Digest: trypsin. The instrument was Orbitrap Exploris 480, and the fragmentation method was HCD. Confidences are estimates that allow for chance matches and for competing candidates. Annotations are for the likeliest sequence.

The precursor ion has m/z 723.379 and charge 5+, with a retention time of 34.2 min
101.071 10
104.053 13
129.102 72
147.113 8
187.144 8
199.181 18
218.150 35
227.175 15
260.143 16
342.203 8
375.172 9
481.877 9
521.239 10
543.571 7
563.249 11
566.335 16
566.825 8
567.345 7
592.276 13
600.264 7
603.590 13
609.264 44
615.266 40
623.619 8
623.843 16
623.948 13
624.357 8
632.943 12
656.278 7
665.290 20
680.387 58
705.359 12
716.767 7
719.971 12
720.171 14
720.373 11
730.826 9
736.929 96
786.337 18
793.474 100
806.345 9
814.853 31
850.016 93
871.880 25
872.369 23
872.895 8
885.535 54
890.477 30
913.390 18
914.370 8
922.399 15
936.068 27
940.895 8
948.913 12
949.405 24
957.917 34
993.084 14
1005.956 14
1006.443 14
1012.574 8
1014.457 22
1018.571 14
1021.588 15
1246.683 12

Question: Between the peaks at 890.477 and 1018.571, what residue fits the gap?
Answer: It works out to 128.094, which fits lysine (K) (residue mass 128.095).

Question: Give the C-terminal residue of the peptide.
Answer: Lysine, symbol K.

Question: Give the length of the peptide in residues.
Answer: 35 amino acid residues.

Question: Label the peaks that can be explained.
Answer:
147.113 y_1 +K
218.150 y_2 +A
521.239 y_5 +GMD
592.276 y_6 +A
705.359 y_7 +L
890.477 y_9 +GK
1018.571 y_10 +K
566.335 y_11²⁺ +L
1246.683 y_12 +D
623.843 y_12²⁺
680.387 y_13²⁺ +I
736.929 y_14²⁺ +L
793.474 y_15²⁺ +I
850.016 y_16²⁺ +L
885.535 y_17²⁺ +A
993.084 y_19²⁺ +NT
1021.588 y_20²⁺ +G
260.143 b_2 +MK
375.172 b_3 +D
563.249 b_5 +TS
665.290 b_13²⁺
481.877 b_14³⁺ +N
786.337 b_15²⁺ +Q
814.853 b_16²⁺ +G
543.571 b_16³⁺
871.880 b_17²⁺ +N
922.399 b_18²⁺ +T
615.266 b_18³⁺
957.917 b_19²⁺ +A
1014.457 b_20²⁺ +L
129.102 y_1-H2O
1012.574 y_20-H2O²⁺
806.345 b_16-NH3²⁺
913.390 b_18-H2O²⁺
948.913 b_19-H2O²⁺
949.405 b_19-NH3²⁺
719.971 p-NH3⁵⁺
199.181 internal LI-CO
227.175 internal LI
342.203 internal LID
101.071 imm(Q)
104.053 imm(M)
720.171 p-NH3⁵⁺ iso1
720.373 p-NH3⁵⁺ iso2

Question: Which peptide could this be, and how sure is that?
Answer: MKDTSPSADHSTANQGNTALILIDLKGKLAGMDAK (confidence 90%)

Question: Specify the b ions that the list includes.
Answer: b2, b3, b5, b13, b14, b15, b16, b17, b18, b19 and b20.